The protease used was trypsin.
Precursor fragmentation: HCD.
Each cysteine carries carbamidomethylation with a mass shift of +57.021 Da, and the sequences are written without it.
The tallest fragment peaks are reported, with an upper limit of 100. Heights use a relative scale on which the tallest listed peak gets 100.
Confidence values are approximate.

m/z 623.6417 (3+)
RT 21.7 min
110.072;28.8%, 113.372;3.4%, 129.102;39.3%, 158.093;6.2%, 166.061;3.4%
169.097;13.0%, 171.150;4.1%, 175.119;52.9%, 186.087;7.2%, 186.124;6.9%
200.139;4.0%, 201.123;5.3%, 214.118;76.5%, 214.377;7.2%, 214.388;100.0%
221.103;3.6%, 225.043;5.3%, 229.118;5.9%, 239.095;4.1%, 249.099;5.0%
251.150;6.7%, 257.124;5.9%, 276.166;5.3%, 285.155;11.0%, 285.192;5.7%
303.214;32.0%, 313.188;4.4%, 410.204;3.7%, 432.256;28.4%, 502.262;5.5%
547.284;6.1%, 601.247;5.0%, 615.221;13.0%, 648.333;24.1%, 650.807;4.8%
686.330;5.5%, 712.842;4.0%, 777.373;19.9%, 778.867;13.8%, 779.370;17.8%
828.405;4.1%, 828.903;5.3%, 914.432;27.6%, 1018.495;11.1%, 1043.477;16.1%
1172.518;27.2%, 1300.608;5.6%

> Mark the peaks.
175.119,y(1)+
303.214,y(2)+
432.256,y(3)+
547.284,y(4)+
648.333,y(5)+
777.373,y(6)+
914.432,y(7)+
1043.477,y(8)+
1172.518,y(9)+
1300.608,y(10)+
650.807,y(10)++
686.330,y(11)++
778.867,y(13)++
828.405,y(14)++
214.118,b(3)+
313.188,b(4)+
158.093,y(1)-NH3+
712.842,y(12)-H2O++
410.204,b(5)-NH3+
186.124,a(3)+
285.192,a(4)+
186.087,int NA
200.139,int AK
257.124,int NAA
285.155,int VNA
110.072,Imm-H
779.370,y(13)++ isotope
828.903,y(14)++ isotope

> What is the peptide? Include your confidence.
GGVVNAAKEEHETDEKR (99%)

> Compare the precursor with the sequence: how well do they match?
Error in ppm: +0.5 (calculated m/z 623.6414).

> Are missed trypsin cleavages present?
Total missed: 2 (after K8 and K16).

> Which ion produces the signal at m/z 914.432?
The peak at m/z 914.432 is y(7)+: the last 7 residues (HETDEKR), charge 1+.

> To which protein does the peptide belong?
U2 snRNP-associated SURP motif-containing protein (U2SURP, O15042, Homo sapiens), residues 138 to 154.